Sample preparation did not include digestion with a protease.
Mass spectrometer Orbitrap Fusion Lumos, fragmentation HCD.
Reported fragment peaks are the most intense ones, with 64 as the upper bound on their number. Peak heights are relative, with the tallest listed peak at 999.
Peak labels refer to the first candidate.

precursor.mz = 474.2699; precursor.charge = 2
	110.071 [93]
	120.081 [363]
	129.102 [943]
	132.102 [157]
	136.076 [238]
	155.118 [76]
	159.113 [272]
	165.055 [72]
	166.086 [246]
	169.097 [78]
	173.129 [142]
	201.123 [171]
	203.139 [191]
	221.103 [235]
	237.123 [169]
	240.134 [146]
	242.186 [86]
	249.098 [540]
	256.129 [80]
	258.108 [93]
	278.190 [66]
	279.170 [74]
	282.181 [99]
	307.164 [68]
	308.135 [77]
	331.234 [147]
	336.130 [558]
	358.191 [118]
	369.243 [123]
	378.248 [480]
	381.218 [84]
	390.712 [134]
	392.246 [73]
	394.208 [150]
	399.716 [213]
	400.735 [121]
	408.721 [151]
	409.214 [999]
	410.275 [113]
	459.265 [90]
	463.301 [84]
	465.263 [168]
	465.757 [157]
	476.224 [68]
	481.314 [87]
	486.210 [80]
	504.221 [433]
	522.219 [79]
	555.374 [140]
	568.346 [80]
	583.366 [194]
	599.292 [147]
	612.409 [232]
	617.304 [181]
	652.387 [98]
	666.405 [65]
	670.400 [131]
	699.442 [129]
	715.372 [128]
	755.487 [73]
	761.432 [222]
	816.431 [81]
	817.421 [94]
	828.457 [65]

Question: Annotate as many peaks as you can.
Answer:
132.102: y1 +I
203.139: y2 +A
331.234: y3 +K
612.409: y6 +PAL
699.442: y7 +S
249.098: b2 +(pyro)-QH
336.130: b3 +S
504.221: b5 +PA
617.304: b6 +L
816.431: b8 +KA
408.721: b8++
486.210: b5-H2O
599.292: b6-H2O
399.716: b8-H2O++
221.103: a2
308.135: a3
476.224: a5
465.263: precursor-H2O++
465.757: precursor-NH3++
256.129: SPA internal
282.181: PAL internal
410.275: PALK internal
481.314: PALKA internal
110.071: immonium H

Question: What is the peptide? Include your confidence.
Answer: (pyro)-QHSPALKAI, very strong, 99%